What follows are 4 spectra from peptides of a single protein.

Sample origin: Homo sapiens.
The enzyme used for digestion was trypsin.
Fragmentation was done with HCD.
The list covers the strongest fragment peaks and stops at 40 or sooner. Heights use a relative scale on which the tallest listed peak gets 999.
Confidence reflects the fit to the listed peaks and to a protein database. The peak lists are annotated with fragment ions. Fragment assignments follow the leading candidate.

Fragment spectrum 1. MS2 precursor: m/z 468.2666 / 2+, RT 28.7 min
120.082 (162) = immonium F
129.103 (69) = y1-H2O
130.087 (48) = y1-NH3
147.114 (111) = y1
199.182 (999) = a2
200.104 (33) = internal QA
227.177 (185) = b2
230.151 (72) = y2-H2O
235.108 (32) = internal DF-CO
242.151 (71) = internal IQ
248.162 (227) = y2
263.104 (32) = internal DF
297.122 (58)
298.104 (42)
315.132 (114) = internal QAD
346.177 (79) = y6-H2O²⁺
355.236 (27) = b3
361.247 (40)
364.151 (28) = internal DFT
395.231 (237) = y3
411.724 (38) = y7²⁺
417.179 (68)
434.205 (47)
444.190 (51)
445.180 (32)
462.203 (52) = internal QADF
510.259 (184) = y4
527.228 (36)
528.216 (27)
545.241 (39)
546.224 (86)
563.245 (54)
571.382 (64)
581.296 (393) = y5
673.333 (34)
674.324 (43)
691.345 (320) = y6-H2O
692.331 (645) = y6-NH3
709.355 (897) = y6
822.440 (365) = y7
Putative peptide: IIQADFTK (near certain)

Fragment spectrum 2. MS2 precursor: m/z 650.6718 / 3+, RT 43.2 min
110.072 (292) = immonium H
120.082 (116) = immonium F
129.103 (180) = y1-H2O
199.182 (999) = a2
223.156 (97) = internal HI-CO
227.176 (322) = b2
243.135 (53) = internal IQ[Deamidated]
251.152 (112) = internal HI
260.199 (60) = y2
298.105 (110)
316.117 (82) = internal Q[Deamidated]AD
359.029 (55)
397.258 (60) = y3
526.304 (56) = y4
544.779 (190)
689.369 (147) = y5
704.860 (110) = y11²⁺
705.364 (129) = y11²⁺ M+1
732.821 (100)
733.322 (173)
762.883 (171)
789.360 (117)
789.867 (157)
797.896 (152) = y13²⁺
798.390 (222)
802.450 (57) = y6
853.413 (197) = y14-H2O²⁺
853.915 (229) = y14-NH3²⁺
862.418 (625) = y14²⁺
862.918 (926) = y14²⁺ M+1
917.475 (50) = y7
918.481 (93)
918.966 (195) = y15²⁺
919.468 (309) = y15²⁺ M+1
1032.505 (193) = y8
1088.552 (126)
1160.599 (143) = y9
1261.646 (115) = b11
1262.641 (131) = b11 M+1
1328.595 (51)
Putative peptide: IIQ[Deamidated]ADFTKDDIYEHIK (near certain)

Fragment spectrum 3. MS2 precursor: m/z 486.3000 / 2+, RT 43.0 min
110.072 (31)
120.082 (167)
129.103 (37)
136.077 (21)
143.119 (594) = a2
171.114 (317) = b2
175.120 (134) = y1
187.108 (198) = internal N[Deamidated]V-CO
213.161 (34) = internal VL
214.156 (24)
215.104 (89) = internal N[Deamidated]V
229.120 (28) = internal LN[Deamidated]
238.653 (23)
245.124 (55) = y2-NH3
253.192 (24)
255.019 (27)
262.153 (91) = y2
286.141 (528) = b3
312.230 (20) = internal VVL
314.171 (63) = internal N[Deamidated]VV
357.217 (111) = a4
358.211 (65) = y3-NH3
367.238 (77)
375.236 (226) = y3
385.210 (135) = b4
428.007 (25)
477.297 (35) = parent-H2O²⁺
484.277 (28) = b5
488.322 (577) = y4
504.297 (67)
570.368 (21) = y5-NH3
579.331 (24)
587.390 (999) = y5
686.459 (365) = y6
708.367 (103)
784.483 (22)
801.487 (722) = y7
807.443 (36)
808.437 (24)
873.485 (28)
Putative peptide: GLN[Deamidated]VVLISR (near certain)

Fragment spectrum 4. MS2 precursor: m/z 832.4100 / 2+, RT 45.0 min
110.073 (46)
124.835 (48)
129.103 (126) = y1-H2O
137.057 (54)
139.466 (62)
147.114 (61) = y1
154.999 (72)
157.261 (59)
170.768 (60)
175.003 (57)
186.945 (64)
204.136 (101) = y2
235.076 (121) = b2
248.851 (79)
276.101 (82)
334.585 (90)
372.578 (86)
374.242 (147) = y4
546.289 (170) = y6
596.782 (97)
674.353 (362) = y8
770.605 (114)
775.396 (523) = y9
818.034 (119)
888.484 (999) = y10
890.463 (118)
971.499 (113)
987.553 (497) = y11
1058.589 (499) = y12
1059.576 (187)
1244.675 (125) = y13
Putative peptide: SM[Oxidation]GQWAVITGAGDGIGK (very likely)

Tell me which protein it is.
17-beta-hydroxysteroid dehydrogenase type 3 (HSD17B3, P37058).

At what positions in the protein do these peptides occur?
SMGQWAVITGAGDGIGK (46-62), GLNVVLISR (72-80), IIQADFTK (102-109), IIQADFTKDDIYEHIK (102-117).

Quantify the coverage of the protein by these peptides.
14% of the protein: 42 of 310 residues.